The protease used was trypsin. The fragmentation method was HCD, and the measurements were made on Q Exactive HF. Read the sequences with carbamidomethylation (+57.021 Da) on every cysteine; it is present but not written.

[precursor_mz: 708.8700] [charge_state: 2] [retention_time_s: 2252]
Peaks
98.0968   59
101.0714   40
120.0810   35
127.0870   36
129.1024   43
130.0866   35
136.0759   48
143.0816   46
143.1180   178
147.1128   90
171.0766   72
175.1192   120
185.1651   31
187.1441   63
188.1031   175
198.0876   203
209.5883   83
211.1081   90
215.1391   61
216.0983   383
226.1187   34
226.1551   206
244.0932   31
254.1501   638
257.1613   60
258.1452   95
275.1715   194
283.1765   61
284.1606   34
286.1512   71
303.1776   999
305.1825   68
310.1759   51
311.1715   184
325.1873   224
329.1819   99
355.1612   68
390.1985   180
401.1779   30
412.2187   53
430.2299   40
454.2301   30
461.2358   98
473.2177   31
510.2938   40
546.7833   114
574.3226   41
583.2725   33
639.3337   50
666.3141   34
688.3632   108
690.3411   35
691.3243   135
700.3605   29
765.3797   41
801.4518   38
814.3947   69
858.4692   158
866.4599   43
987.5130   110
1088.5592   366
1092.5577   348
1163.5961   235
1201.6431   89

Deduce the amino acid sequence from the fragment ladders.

Precursor record: m/z 708.8700 | charge 2+ | neutral mass 1415.725 Da.

y series, C-terminal residue first, counted from water plus a proton (19.018):
y1 147.1128: +128.0950 = K
y2 275.1715: +128.0587 = Q
y3 390.1985: +115.0270 = a gap consistent with D
y4 461.2358: +71.0373 = A
y5 574.3226: +113.0868 = L/I
y6 688.3632: +114.0406 = N
y7 801.4518: +113.0886 = L/I
y8 858.4692: +57.0174 = G
y9 987.5130: +129.0438 = E
y10 1088.5592: +101.0462 = T
y11 1201.6431: +113.0839 = L/I
Spacing between the final y ion and MH+: 215.09 = perhaps N + T, or Q + S (order unknown)

Stepping through the b ions from the N-terminus, beginning from a proton (1.007):
b2 216.0983: +215.0910 = perhaps N + T, or Q + S (order unknown)
b3 329.1819: +113.0836 = L/I
b4 430.2299: +101.0480 = T

These singly charged ions give only part of the sequence: <gap 215.0910>LTEGLNLA<gap 115.0270>QK. Mass does not tell L from I, so L stands for either.

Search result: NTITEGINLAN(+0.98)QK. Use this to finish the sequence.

The gap of 215.0910 is NT, calculated 215.091.
The gap of 115.0270 is N(+0.98), calculated 115.027.
Total: 1415.726 Da calculated, 1415.725 Da from the precursor.

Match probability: 99%
Peak labels: y1 (147.1128) | y2 (275.1715) | y3 (390.1985) | y4 (461.2358) | y5 (574.3226) | y6 (688.3632) | y7 (801.4518) | y8 (858.4692) | y9 (987.5130) | y10 (1088.5592) | y11 (1201.6431) | b2 (216.0983) | b3 (329.1819) | b4 (430.2299) | y1-H2O (129.1024) | y1-NH3 (130.0866) | y2-H2O (257.1613) | y2-NH3 (258.1452) | b2-H2O (198.0876) | b3-H2O (311.1715) | b4-H2O (412.2187) | a2 (188.1031) | p-NH3^2 (700.3605) | imm Q (101.0714)